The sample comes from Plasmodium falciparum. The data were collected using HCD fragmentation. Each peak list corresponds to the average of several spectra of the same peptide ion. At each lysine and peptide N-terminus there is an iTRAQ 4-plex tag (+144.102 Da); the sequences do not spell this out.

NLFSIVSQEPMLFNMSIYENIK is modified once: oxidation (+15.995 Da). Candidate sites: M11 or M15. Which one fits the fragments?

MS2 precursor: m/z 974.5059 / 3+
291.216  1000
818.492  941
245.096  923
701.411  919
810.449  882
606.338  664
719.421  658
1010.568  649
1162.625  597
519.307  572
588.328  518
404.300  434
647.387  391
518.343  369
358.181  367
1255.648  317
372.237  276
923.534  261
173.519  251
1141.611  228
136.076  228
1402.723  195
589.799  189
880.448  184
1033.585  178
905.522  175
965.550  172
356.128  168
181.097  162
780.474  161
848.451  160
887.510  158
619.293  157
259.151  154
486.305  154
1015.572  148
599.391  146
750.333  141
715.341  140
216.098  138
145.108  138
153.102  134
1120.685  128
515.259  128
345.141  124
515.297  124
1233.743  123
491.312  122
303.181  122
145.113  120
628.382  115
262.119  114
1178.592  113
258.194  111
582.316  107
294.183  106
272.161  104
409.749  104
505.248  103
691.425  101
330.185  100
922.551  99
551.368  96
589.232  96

The site that agrees with y8 at 1141.611, y9 at 1255.648 and y10 at 1402.723 is M11 and not M15. The modification sits at M11, so the peptide is NLFSIVSQEPM[Oxidation]LFNMSIYENIK.

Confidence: 99%
What each peak is:
mz,ion
291.22,y1
818.49,b6
245.10,int PM[Oxidation]
701.41,b5-H2O
810.45,y5
606.34,b4
719.42,b5
1010.57,y7
1162.63,b9
519.31,b3
588.33,b4-H2O
404.30,y2
647.39,y4
518.34,y3
358.18,int PM[Oxidation]L
1255.65,y9
372.24,b2
923.53,y6
1141.61,y8
136.08,imm(Y)
1402.72,y10
880.45,y13 2+
1033.59,b8
905.52,b7
848.45,y13-CH4SO 2+
887.51,b7-H2O
619.29,int PM[Oxidation]LFN
259.15,b1
1015.57,b8-H2O
750.33,int PM[Oxidation]LFNM
216.10,int SQ
145.11,cleaved tag
345.14,int SQE
491.31,a3
262.12,int FN
505.25,int PM[Oxidation]LF
691.43,a5